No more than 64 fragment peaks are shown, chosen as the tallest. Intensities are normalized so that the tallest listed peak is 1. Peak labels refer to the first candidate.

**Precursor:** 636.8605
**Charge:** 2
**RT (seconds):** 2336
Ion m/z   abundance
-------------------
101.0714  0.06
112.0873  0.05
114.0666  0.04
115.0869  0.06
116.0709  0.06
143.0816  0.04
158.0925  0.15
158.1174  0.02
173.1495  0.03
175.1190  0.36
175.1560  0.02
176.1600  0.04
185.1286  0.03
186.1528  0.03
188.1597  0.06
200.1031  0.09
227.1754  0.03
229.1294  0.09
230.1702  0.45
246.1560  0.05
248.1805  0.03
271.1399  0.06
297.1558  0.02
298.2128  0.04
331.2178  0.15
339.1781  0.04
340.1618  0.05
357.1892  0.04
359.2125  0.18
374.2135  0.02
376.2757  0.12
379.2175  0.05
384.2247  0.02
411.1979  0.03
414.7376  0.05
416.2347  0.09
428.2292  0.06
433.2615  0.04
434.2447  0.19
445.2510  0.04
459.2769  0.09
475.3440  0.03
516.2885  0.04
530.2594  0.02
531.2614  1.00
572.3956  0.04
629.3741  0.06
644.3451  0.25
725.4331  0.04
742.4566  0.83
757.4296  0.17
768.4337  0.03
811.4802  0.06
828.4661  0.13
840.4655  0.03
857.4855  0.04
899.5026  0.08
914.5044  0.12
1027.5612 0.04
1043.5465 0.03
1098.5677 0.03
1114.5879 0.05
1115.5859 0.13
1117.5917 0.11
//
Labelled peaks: 101.0714 is Q immonium, 112.0873 is R-NH3 immonium, 115.0869 is internal AA-CO, 143.0816 is internal AA, 158.0925 is y1-NH3, 175.1190 is y1, 185.1286 is internal LA, 200.1031 is internal AQ, 227.1754 is internal LL, 229.1294 is y2-NH3, 230.1702 is tag ion, 246.1560 is y2, 271.1399 is internal AAQ, 298.2128 is internal LLA, 331.2178 is a1, 357.1892 is y3-NH3, 359.2125 is b1, 374.2135 is y3, 384.2247 is internal LAAQ, 416.2347 is b2, 428.2292 is y4-NH3, 445.2510 is y4, 516.2885 is y5, 531.2614 is b3, 629.3741 is y6, 644.3451 is b4, 725.4331 is y7-NH3, 742.4566 is y7, 757.4296 is b5, 828.4661 is b6, 857.4855 is y8, 899.5026 is b7, 914.5044 is y9, 1027.5612 is b8
Call: [TMT6plex]-EGDLLAAQAR - 0.99
PTMs: a TMT 6/10/11-plex tag on the N-terminus
Calculated monoisotopic mass: 1271.7037 Da
Error: +2.2 ppm
From protein: Prelamin-A/C (Lmna, P48678)
Protein's organism: Mus musculus
Precursor neutral mass: 1271.706 Da
Order not fixed by the main ion series: none

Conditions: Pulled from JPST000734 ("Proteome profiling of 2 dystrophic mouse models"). The material is from Mus musculus. Recorded for this sample: strain: C57BL/6 background; material: tibialis anterior muscle; health: mixed: healthy and Duchenne muscular dystrophy models; time: 16 weeks of age; multiplexed genotypes: wild type, mdx, mdx52 (3 mice each); fraction: IEF fraction 17. Proteins were proteolysed with trypsin. Fragmentation: HCD; instrument: Q Exactive.